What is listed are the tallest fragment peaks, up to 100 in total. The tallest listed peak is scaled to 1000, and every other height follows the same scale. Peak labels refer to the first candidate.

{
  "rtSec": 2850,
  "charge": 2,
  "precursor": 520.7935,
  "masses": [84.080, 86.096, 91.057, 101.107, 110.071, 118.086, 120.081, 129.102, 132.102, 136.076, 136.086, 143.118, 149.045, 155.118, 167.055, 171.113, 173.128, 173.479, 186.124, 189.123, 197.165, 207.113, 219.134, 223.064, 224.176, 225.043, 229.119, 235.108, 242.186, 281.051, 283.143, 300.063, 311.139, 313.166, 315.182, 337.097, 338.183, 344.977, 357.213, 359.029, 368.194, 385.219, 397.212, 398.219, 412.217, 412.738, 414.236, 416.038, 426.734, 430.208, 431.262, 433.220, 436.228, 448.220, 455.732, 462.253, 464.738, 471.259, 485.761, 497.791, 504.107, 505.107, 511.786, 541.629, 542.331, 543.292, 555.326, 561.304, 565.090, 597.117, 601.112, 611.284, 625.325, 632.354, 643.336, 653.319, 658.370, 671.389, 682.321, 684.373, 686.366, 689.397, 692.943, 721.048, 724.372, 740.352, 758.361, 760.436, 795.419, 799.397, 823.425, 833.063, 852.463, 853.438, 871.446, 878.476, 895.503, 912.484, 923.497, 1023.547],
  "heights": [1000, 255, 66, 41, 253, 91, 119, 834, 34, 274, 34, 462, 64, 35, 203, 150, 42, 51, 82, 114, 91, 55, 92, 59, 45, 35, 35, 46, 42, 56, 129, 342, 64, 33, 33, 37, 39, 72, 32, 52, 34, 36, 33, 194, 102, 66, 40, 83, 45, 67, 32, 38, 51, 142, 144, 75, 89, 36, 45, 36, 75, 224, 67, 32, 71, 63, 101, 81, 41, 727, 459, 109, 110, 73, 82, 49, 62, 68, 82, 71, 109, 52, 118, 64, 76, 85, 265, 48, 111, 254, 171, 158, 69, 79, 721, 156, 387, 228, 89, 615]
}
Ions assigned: 118.086 -> y1 +V; 189.123 -> y2 +A; 684.373 -> y6; 799.397 -> y7 +D; 912.484 -> y8 +L; 242.186 -> b2 +KL; 357.213 -> b3 +D; 414.236 -> b4 +G; 542.331 -> b5 +K; 689.397 -> b6 +F; 852.463 -> b7 +Y; 426.734 -> b7(2+); 923.497 -> b8 +A; 462.253 -> b8(2+); 171.113 -> y2-H2O; 224.176 -> b2-H2O; 397.212 -> b4-NH3; 671.389 -> b6-H2O; 101.107 -> a1; 895.503 -> a8; 511.786 -> prec-H2O(2+); 84.080 -> immonium K-NH3; 86.096 -> immonium L/I; 120.081 -> immonium F; 136.076 -> immonium Y
Leading candidate: KLDGKFYAV
Estimated confidence: confident, 99%
Alternatives: none in contention
Molecular formula: C50H77N11O13
Error: +2.1 ppm
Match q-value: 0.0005
Protein's organism: Homo sapiens
Neutral mass: 1039.572 Da
Order not fixed by the main ion series: none

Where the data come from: Sampled organism(s): Homo sapiens. Sample conditions: run type: fraction series; strain: SK-N-MC expressing HLA-A*02:01; material: cells; health: Ewing sarcoma; treatment: untreated; extract: HLA class I peptides (bb7.2 immunoprecipitation); fraction: 9. The samples were not digested with a protease. The experiment used Orbitrap Fusion as its mass spectrometer.